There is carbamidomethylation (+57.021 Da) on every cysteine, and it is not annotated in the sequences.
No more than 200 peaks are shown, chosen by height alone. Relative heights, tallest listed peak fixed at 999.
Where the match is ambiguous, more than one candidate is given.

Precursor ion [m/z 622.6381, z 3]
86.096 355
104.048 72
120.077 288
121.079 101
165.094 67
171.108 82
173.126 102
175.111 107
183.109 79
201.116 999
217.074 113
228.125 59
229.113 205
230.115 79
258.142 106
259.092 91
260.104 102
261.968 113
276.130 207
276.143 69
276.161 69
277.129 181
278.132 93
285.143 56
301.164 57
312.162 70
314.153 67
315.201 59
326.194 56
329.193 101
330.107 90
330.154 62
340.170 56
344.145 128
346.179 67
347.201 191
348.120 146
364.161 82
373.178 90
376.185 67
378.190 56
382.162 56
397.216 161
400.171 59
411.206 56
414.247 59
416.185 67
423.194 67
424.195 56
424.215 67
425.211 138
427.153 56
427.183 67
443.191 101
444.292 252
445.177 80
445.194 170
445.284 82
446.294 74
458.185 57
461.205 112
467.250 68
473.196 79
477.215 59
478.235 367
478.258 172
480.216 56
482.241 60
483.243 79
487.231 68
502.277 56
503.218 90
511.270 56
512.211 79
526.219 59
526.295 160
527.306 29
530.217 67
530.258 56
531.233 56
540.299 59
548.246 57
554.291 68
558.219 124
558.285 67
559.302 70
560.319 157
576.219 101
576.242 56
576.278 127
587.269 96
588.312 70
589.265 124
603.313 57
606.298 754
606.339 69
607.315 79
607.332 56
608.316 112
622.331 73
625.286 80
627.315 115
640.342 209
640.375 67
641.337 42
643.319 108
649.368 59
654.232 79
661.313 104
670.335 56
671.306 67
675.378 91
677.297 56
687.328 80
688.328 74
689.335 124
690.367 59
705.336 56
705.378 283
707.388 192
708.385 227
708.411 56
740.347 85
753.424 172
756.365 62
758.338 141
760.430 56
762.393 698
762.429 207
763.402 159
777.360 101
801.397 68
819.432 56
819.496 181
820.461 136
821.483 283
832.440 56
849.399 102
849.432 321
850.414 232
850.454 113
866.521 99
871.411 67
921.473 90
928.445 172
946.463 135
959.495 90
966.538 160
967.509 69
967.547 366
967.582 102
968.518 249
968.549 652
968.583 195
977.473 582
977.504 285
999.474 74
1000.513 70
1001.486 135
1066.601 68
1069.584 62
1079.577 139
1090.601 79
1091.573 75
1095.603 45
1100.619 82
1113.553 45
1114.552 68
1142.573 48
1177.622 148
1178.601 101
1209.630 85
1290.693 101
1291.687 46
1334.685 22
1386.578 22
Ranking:
#1 DIDTMLSLGASGVQMATR (0.99)
Mods: none
Elemental formula: C76H132N22O28S2
Calculated monoisotopic mass: 1864.9023 Da
Mass error: -5.3 ppm
Cleavages seen: 13 of 17
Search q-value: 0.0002
Labelled peaks: 606.30 y5+; 762.39 y7+; 977.47 y10+; 478.24 y4+; 86.10 immonium L/I; 849.43 y8+; 705.38 y6+; 347.20 y3+; 928.45 b9-H2O+; 445.19 b4+; 763.40 y7+ isotope; 1177.62 y12+; 348.12 internal-DTM; 758.34 b7-H2O+; 425.21 y8++; 946.46 b9+; 344.15 b3+; 558.22 b5-H2O+; 589.27 y5-NH3+; 461.21 internal-IDTM; 329.19 y3-H2O+; 1290.69 y13+; 999.47 b10-H2O+; 276.16 y2+; 346.18 internal-TML; 427.18 b4-H2O+; 671.31 b6-H2O+; 871.41 b8-H2O+; 576.24 b5+; 1291.69 y13+ isotope

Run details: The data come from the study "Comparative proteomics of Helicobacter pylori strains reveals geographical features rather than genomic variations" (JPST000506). The sample: organism: Helicobacter pylori. The digesting enzyme was trypsin.